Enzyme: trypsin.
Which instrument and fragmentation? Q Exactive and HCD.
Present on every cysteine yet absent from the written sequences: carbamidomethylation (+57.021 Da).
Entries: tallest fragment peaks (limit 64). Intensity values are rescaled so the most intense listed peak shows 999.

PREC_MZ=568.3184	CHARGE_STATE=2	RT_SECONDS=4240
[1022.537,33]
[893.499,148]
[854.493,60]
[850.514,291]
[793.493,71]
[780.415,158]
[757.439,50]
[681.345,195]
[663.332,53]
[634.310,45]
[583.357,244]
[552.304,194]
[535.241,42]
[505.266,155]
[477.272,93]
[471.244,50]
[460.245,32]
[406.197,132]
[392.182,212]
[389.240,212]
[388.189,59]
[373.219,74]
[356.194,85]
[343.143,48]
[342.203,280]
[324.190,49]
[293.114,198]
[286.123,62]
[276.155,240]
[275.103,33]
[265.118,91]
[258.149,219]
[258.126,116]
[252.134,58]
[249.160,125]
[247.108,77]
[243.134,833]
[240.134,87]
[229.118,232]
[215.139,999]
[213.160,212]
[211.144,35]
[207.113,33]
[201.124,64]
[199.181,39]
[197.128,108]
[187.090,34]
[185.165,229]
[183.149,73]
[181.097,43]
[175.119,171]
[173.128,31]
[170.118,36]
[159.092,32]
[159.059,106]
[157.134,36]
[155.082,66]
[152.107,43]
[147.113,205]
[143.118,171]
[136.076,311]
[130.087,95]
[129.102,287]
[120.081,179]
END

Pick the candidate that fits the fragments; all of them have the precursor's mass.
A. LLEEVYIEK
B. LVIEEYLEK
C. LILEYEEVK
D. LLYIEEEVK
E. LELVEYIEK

Chosen: E (LELVEYIEK).

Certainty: firm
Peak labels: y(1) +K (147.11), y(2) +E (276.16), y(3) +I (389.24), y(4) +Y (552.30), y(5) +E (681.35), y(6) +V (780.42), y(7) +L (893.50), y(8) +E (1022.54), b(2) +LE (243.13), y(1)-H2O (129.10), y(1)-NH3 (130.09), y(5)-H2O (663.33), a(2) (215.14), int(LV-CO) (185.17), int(VE-CO) (201.12), int(LV) (213.16), int(VE) (229.12), int(EY-CO) (265.12), int(EY-H2O) (275.10), int(EY) (293.11), int(ELV-H2O) (324.19), int(ELV) (342.20), int(EYI-H2O) (388.19), int(VEY) (392.18), int(EYI) (406.20), int(ELVE) (471.24), int(LVEY) (505.27), int(EYIE) (535.24), imm(Y) (136.08)